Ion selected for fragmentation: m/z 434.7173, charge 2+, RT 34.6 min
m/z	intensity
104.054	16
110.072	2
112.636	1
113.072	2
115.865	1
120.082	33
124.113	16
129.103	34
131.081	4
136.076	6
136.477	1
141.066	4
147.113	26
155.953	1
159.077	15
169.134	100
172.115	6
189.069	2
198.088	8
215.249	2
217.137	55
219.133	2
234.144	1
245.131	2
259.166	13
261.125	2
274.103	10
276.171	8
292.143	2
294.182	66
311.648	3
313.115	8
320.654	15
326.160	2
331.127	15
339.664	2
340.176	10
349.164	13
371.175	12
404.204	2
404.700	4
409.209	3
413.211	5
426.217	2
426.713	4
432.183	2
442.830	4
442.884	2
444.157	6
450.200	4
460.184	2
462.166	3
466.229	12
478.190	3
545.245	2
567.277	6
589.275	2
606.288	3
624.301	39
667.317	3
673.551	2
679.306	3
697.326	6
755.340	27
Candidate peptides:
* IMGTGDFK [99%]
Molecular formula: C38H61N9O12S | Calculated monoisotopic mass: 867.4160 Da | Matched intensity: 56% | Cleavages seen: 7 of 7 | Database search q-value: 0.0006 | Protein: ABC transmembrane type-1 domain-containing protein (HMPREF9195_01700, A0AA87NKM7) | Residues: 201-208 | Measured neutral mass: 867.420 Da
Ions assigned: 147.113 y(1), 294.182 y(2), 409.209 y(3), 466.229 y(4), 567.277 y(5), 624.301 y(6), 755.340 y(7), 245.131 b(2), 129.103 y(1)-H2O, 276.171 y(2)-H2O, 606.288 y(6)-H2O, 217.137 a(2), 131.081 internal GT-CO, 141.066 internal GT-H2O, 159.077 internal GT, 189.069 internal MG, 274.103 internal TGD, 331.127 internal GTGD, 104.054 imm M, 120.082 imm F

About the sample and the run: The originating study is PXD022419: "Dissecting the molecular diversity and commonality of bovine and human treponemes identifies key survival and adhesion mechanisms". The sample: material: cell pellet. Digestion of the proteins employed trypsin. Note that the instrument was Q Exactive.